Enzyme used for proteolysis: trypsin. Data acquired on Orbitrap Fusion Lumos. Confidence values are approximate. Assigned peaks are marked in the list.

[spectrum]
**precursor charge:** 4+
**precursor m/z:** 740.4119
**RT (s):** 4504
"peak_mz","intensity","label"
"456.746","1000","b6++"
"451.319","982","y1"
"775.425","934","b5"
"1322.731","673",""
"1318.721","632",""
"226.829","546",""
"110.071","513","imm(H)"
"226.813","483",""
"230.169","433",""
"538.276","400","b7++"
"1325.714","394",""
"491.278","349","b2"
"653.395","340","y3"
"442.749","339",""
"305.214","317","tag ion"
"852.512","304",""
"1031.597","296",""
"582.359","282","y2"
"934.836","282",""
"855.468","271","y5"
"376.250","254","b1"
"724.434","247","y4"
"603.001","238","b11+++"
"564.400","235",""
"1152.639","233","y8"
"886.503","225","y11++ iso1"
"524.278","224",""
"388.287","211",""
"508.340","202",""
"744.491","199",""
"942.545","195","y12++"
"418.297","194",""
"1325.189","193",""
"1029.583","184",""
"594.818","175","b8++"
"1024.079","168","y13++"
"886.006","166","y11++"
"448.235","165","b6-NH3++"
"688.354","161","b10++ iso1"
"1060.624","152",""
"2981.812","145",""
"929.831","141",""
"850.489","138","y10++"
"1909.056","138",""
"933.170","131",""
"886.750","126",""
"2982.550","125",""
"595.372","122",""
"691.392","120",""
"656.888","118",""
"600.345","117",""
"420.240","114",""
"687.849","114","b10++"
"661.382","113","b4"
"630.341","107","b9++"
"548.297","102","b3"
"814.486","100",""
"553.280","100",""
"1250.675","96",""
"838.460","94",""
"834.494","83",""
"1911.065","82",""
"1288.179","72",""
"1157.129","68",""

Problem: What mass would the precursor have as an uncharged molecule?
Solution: 2957.618 Da, i.e. (m/z − 1.00728) × 4.

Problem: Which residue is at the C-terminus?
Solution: Lysine, K.

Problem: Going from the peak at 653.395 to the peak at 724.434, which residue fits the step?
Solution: That is a gap of 71.039, so it matches alanine (A) (residue mass 71.037).

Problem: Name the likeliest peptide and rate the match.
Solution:
  (tmtpro)-AN(deam)GLNHYLADK(tmtpro)PTVMAAMK(tmtpro) [99%]